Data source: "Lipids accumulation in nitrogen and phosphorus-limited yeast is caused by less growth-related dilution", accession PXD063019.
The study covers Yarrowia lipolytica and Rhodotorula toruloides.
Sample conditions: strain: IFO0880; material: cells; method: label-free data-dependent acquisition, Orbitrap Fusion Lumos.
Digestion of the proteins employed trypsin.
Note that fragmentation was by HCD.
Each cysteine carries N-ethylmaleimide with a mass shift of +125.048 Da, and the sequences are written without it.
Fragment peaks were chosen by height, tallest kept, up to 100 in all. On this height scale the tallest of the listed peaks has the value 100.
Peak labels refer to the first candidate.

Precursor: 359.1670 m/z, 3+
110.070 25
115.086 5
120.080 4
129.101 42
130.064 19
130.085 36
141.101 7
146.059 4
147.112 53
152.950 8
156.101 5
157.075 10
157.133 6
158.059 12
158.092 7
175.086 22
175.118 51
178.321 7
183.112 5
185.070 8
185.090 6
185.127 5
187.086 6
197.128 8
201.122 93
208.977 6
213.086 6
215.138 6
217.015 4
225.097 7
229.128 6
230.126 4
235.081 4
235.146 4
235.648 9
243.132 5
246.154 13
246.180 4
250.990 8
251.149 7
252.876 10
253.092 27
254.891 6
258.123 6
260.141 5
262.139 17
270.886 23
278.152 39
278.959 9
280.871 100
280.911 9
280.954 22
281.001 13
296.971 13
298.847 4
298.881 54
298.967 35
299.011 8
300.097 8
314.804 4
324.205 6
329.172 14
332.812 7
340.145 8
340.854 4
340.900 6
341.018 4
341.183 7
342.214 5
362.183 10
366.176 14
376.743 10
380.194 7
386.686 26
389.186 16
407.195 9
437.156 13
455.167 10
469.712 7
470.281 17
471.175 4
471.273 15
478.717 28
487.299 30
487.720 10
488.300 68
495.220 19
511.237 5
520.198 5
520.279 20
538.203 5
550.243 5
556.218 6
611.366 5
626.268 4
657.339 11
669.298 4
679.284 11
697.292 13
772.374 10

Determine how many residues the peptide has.
It has 8 residues.

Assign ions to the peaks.
y1 (147.112); y2 (278.152); y3 (407.195); y4 (520.279); y5 (657.339); y5++ (329.172); y6++ (386.686); y7++ (487.720); b4 (556.218); b5 (669.298); y1-H2O (129.101); y1-NH3 (130.085); y2-H2O (260.141); y3-H2O (389.186); y7-H2O++ (478.717); b4-H2O (538.203); int HLE-H2O (362.183); int DHL (366.176); int HLE (380.194); int W[Oxidation]DH (455.167); int DHLE (495.220); Imm-H (110.070)

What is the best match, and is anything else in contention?
TW[Oxidation]DHLEMK
Reliability: very likely, 90%

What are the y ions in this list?
y1, y2, y3, y4, y5, y6 and y7.

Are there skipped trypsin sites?
None were missed.